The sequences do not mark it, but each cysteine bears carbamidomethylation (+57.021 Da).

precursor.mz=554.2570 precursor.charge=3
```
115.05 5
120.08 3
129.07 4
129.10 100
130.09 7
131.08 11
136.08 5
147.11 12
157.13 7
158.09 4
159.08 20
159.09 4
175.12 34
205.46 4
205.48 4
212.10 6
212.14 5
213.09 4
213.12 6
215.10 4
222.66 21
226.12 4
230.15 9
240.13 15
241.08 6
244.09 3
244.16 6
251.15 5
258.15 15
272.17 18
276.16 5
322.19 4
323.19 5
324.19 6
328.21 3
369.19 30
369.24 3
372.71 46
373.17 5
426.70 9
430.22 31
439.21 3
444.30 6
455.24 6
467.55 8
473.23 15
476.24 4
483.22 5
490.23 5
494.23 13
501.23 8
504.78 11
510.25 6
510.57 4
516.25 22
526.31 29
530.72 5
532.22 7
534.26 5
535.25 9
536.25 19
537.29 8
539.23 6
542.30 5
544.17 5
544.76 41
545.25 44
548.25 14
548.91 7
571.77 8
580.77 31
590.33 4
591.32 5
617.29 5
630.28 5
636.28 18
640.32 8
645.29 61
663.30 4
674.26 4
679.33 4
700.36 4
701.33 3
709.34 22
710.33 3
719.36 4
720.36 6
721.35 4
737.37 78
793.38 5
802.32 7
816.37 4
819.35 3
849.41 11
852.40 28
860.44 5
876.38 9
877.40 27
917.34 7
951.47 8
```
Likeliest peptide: GGEKEEGDDGQDLRR
Posterior probability: 0.99
Other possibilities: -
Modified residues: none; Formula: C64H105N23O29; Calculated monoisotopic mass: 1659.7449 Da; Explained intensity: 31%; Bond coverage: 10 of 14; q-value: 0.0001; Protein match: A-kinase anchor protein 13 (AKAP13, Q12802)
Identified fragments:
645.29,y11 2+
372.71,y6 2+
175.12,y1
580.77,y10 2+
430.22,y7 2+
709.34,y12 2+
516.25,y9 2+
222.66,y3 2+
636.28,y11-H2O 2+
473.23,a5
548.25,parent-H2O 3+
535.25,y14 3+
501.23,b5
571.77,y10-H2O 2+
802.32,b8
444.30,y3
542.30,y4-NH3
115.05,b2
483.22,b5-H2O
630.28,b6
158.09,y1-NH3
244.09,b3

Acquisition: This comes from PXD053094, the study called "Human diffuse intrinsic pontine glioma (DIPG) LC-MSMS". Species sampled: Homo sapiens. The sample: material: anti-Flag immunoprecipitate from whole-cell lysate; extract: Flag affinity pull-down, SDS-PAGE gel bands. Enzymatic digestion was performed using trypsin. The mass spectrometer used was Q Exactive HF, with HCD as the fragmentation method.